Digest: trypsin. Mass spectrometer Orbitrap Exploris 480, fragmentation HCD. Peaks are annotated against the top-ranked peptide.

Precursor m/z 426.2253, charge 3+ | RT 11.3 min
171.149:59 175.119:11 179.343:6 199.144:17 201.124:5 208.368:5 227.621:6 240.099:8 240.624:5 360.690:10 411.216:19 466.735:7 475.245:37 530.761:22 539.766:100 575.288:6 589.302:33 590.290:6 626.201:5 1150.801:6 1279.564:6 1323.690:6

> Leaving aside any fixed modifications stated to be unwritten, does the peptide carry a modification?
No.

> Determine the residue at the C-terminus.
The residue is arginine (R).

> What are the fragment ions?
y1 +R: 175.12
y7++: 360.69
y8++ +T: 411.22
y9++ +Q: 475.25
y10++ +E: 539.77
y11++ +V: 589.30
b2 +VV: 199.14
y5-NH3: 575.29
y9-NH3++: 466.74
y10-H2O++: 530.76
a2: 171.15

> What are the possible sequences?
VVEQTGASSSRR, probability 99%

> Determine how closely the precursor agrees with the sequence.
The error is +0.7 ppm, given a calculated m/z of 426.2250.

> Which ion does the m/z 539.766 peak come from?
m/z 539.766 is assigned as y10++, that is, the last 10 residues (EQTGASSSRR), charge 2+.

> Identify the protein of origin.
Chitin-binding type-2 domain-containing protein (RvY_00840-1, A0A1D1UE66, Ramazzottius varieornatus), residues 158 to 169.